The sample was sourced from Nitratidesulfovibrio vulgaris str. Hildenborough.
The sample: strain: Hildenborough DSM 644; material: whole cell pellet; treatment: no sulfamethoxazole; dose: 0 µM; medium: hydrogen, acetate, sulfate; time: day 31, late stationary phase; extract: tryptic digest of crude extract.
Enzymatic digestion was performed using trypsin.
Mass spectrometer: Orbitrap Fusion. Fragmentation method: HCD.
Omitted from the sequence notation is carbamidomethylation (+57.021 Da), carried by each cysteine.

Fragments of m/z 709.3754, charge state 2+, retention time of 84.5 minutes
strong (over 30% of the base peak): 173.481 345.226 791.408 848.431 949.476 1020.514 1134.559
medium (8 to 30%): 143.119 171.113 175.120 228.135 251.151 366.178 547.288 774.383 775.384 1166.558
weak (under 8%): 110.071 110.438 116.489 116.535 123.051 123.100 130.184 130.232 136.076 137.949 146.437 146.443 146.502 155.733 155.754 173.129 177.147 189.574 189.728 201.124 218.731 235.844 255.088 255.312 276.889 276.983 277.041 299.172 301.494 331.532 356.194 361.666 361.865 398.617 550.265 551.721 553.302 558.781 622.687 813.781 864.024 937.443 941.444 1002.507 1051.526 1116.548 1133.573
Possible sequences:
* GIINATGPFSDGLR, 99%
Elemental formula: C62H100N18O20; Monoisotopic mass: 1416.7361 Da; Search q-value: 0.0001; Protein match: Glycerol-3-phosphate dehydrogenase (DVU_3132, Q726H6)
Ions assigned: 175.120 y(1) | 345.226 y(3) | 547.288 y(5) | 791.408 y(7) | 848.431 y(8) | 949.476 y(9) | 1020.514 y(10) | 1134.559 y(11) | 171.113 b(2) | 774.383 y(7)-NH3 | 1002.507 y(10)-H2O | 1116.548 y(11)-H2O | 558.781 y(11)-H2O++ | 553.302 b(6)-NH3 | 143.119 a(2) | 228.135 int IN | 299.172 int INA